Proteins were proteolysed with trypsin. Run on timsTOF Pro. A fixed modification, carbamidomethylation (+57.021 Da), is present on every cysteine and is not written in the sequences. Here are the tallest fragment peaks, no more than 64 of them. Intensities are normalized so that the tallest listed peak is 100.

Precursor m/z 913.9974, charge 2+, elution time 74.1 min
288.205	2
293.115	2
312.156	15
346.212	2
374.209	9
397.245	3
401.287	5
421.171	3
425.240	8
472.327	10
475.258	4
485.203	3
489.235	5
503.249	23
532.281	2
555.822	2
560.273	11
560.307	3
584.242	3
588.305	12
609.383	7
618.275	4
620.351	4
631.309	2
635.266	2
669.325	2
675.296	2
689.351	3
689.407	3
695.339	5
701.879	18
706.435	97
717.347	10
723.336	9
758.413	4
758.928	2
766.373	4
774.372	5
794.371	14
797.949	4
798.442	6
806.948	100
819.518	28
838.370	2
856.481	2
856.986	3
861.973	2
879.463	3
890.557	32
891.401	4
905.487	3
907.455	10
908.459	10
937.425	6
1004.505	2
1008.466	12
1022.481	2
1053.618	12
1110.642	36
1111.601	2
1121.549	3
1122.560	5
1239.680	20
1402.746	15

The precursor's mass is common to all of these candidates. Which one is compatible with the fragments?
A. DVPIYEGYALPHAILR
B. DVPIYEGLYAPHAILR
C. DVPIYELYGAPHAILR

Final answer: A, DVPIYEGYALPHAILR. Matches among the b and y ions: 25 for A, 21 for B and 19 for C.

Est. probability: 0.99
What each peak is: y(14) 2+ 806.948, y(6) 706.435, y(10) 1110.642, y(8) 890.557, y(7) 819.518, int PIYE 503.249, y(11) 1239.680, y(12) 2+ 701.879, y(12) 1402.746, b(3) 312.156, y(9) 1053.618, b(9) 1008.466, b(5) 588.305, int PIYEG 560.273, y(4) 472.327, b(6) 717.347, int PIYEGY 723.336, int PIY 374.209, b(4) 425.240, y(5) 609.383, y(14)-NH3 2+ 798.442, b(8) 937.425, b(7) 774.372, y(3) 401.287, b(10) M+1 1122.560, y(13) 2+ 758.413, y(14)-H2O 2+ 797.949, y(11) 2+ 620.351, y(15) 2+ M+1 856.986, b(10) 1121.549, a(6) 689.351, a(5) 560.307, precursor-NH3 2+ 905.487, int EGYA 421.171, y(6)-NH3 689.407, a(4) 397.245, y(15) 2+ 856.481, y(10) 2+ 555.822, b(12)-H2O 2+ 669.325, y(2) 288.205, int YE 293.115